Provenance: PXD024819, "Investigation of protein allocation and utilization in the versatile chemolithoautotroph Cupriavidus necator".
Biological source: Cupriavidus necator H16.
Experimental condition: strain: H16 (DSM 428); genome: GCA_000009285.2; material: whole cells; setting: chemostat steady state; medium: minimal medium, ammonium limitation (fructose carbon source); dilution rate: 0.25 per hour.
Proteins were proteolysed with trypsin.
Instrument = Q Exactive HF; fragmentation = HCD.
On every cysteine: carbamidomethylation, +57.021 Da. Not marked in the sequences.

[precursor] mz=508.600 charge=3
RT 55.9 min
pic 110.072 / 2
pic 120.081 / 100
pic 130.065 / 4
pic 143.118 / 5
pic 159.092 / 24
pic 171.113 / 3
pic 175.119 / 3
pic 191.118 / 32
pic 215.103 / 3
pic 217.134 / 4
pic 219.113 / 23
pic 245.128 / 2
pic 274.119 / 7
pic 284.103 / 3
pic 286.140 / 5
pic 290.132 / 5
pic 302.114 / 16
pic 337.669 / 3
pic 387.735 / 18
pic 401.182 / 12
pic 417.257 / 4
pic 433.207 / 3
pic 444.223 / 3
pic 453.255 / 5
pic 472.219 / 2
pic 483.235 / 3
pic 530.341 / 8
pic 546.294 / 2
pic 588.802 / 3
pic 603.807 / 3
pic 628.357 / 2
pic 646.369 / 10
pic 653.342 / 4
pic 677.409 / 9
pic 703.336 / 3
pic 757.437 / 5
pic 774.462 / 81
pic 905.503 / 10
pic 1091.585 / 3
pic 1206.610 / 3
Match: FAVDWMPFLNRK (0.99)
Mods: none
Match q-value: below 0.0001
Protein: 2-oxoglutarate dehydrogenase E1 component (odhA, Q59106)
Location: 535-546
Peak labels: 120.081 is imm F, 143.118 is int(AV-CO), 159.092 is imm W, 171.113 is int(AV), 191.118 is a2, 215.103 is int(VD), 217.134 is int(PF-CO), 219.113 is b2, 245.128 is int(PF), 274.119 is int(DW-CO), 286.140 is int(AVD), 302.114 is int(DW), 387.735 is y6 2+, 401.182 is int(VDW), 417.257 is y3, 433.207 is b4, 453.255 is y7 2+, 472.219 is int(AVDW), 530.341 is y4, 546.294 is y8 2+, 603.807 is y9 2+, 628.357 is int(PFLNR), 653.342 is y10 2+, 677.409 is y5, 757.437 is y6-NH3, 774.462 is y6, 905.503 is y7, 1091.585 is y8, 1206.610 is y9